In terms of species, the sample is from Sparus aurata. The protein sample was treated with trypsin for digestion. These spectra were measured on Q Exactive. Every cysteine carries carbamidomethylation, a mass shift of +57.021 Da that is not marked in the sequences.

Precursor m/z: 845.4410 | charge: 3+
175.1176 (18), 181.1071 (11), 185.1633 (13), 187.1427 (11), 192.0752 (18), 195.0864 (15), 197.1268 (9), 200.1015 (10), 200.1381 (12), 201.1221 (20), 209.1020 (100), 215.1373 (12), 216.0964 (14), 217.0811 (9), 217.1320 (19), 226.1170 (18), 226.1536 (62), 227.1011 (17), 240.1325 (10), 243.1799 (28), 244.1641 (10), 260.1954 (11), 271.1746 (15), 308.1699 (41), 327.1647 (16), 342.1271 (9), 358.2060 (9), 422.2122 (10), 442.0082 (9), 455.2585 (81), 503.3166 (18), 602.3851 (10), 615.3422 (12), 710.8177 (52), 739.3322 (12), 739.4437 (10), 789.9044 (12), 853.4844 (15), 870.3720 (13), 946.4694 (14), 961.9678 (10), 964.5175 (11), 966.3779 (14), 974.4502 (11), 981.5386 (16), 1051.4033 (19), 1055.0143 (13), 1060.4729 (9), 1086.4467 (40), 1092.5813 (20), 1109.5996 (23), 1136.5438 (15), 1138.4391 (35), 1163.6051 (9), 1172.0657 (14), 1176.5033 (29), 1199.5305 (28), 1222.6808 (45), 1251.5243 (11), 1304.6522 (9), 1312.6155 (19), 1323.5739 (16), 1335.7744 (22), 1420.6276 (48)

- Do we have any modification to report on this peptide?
  No, none.

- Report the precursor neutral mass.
  Evaluating 3 × (m/z − 1.00728) gives 2533.301 Da.

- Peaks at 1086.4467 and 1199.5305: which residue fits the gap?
  The spacing comes out at 113.0838. That corresponds to leucine or isoleucine (L/I), residue mass 113.0841.

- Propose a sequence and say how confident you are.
  AHVNTSEMTDIIIQQNHVGSVIK (99%)

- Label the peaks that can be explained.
  181.1071 is a2; 209.1020 is b2; 215.1373 is y4-NH3^2; 260.1954 is y2; 308.1699 is b3; 422.2122 is b4; 503.3166 is y5; 602.3851 is y6; 739.3322 is b7; 739.4437 is y7; 853.4844 is y8; 870.3720 is b8; 964.5175 is y9-NH3; 981.5386 is y9; 1086.4467 is b10; 1092.5813 is y10-NH3; 1109.5996 is y10; 1163.6051 is y21^2; 1199.5305 is b11; 1222.6808 is y11; 1312.6155 is b12; 1335.7744 is y12

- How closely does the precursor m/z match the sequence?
  The calculated m/z is 845.4392, so the error is +2.1 ppm.

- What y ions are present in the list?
  y2, y5, y6, y7, y8, y9, y10, y11, y12 and y21.